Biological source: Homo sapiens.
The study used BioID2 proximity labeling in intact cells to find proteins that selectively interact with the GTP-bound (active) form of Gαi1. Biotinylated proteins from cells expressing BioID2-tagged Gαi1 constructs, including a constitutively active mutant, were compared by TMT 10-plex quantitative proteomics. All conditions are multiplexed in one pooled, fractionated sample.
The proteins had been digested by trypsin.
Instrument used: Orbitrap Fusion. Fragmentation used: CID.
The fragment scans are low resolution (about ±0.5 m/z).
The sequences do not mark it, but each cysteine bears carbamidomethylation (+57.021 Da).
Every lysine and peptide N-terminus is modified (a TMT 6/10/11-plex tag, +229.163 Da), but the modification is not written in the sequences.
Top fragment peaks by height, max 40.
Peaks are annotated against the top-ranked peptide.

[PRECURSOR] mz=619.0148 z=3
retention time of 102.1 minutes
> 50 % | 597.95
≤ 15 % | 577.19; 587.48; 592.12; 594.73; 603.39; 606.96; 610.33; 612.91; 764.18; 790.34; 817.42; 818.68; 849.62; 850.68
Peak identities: b6-H2O++ (597.95)
Match: FKM[Oxidation]PSFGVSAPGR
P(correct): 90%
Modifications: oxidation on M3
Calculated monoisotopic mass: 1854.0228 Da
Intensity explained: 83%
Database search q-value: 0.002
Protein: Protein AHNAK2 (AHNAK2, Q8IVF2)
Taxon: Homo sapiens
Order taken from the database: F1-R13